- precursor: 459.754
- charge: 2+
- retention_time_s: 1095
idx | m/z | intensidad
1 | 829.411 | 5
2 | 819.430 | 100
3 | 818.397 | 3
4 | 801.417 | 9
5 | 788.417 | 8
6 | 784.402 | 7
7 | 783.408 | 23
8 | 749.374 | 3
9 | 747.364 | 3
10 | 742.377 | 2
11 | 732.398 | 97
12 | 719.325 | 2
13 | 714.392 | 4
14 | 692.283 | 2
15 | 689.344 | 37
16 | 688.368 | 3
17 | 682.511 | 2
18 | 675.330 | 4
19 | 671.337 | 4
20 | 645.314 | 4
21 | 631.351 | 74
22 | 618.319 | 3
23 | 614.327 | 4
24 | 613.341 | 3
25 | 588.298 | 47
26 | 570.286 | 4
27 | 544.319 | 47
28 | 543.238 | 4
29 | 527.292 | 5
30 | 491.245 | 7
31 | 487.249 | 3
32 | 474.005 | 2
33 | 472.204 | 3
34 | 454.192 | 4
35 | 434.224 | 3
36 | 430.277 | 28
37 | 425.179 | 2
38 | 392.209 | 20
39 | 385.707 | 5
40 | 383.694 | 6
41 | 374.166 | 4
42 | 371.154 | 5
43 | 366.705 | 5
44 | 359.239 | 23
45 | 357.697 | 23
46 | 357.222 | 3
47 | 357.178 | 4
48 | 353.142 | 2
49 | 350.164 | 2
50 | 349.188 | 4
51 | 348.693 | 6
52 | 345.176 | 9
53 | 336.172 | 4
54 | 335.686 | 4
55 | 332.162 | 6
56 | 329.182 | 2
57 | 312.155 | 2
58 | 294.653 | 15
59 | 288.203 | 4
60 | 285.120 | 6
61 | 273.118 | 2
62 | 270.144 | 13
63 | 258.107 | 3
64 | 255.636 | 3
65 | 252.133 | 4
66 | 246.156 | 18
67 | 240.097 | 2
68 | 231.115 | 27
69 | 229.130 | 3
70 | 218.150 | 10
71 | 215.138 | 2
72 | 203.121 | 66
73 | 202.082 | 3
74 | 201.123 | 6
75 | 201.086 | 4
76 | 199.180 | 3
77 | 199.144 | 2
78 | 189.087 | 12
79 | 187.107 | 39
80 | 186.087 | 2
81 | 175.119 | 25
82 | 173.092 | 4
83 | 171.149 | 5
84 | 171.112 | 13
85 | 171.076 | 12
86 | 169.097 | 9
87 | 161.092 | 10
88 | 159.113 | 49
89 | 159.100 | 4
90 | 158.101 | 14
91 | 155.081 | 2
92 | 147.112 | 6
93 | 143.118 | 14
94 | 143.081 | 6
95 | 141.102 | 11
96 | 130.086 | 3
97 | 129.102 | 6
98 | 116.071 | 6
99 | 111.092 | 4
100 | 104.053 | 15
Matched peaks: y1 +R (175.119), y2 +A (246.156), y3 +I (359.239), y4 +A (430.277), y5 +N (544.319), y6 +S (631.351), y7 +T (732.398), y7++ (366.705), y8 +S (819.430), b2 +VS (187.107), y2-NH3 (229.130), y5-NH3 (527.292), y6-H2O (613.341), y6-NH3 (614.327), y7-H2O (714.392), y7-H2O++ (357.697), y8-H2O (801.417), b2-H2O (169.097), b3-H2O (270.144), b4-H2O (357.178), b5-NH3 (472.204), b6-NH3 (543.238), a2 (159.113), internal ST-CO (161.092), internal ST-H2O (171.076), internal NA (186.087), internal ST (189.087), internal SN (202.082), internal SNA (273.118), internal TSNA (374.166)
Possible identities:
1) VSTSNAIAR (prob. 0.99)
Modifications: none
Monoisotopic mass: 917.4930 Da
Bond coverage: 8 of 8

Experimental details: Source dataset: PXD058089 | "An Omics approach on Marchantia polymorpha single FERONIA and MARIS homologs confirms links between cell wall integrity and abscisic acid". The biological source of the sample is Marchantia polymorpha. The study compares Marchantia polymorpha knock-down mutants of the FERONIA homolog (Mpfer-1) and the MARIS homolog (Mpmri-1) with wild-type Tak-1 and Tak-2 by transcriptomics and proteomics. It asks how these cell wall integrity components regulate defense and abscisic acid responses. Sample details: run type: fraction series; material: thallus with rhizoids; pooled conditions: Tak-1, Tak-2, Mpfer-1, Mpmri-1; extract: strong cation exchange fractionation; fraction: SCX fraction 5. The sample was digested using trypsin. Tandem mass spectra were obtained on Q Exactive Plus by means of HCD fragmentation.